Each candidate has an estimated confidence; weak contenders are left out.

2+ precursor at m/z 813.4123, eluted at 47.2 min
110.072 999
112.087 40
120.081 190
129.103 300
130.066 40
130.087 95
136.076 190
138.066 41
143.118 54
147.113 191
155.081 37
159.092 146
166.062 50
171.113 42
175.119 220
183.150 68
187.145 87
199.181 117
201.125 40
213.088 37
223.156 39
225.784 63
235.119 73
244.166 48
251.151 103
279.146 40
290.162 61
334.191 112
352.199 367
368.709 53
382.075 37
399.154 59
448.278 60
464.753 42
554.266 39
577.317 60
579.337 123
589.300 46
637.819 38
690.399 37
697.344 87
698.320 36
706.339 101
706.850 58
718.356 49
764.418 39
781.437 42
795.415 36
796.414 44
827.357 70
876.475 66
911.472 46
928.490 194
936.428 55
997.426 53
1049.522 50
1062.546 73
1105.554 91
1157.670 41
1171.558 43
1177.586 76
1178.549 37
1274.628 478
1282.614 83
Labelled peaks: immonium H 110.072; y(11) 1274.628; b(3) 352.199; y(1)-H2O 129.103; y(1) 147.113; immonium W 159.092; b(3)-H2O 334.191; internal LH 251.151; y(12)++ 706.339; y(1)-NH3 130.087; a(2) 187.145; y(12)-H2O++ 697.344; y(10) 1177.586; y(9) 1062.546; internal HP 235.119; y(7) 876.475; y(5) 577.317; y(4) 448.278; internal PDAD 399.154; b(8) 936.428; b(9) 1049.522; y(10)++ 589.300; internal LH-CO 223.156; y(11)++ 637.819; y(6) 690.399; internal PD 213.088; b(10) 1178.549; internal PDADWL 698.320
Candidate: TLHPDADWLESTLK
Conf.: 0.99
Runners-up: none close
PTMs: none; Elemental formula: C73H112N18O24; Precursor mass error: +0.2 ppm; Intensity explained: 61%; Measured neutral mass: 1624.810 Da; Order taken from the database: T1-L2, A6-D7, S11-L13

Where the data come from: Proteins were proteolysed with trypsin. Precursors were fragmented using HCD.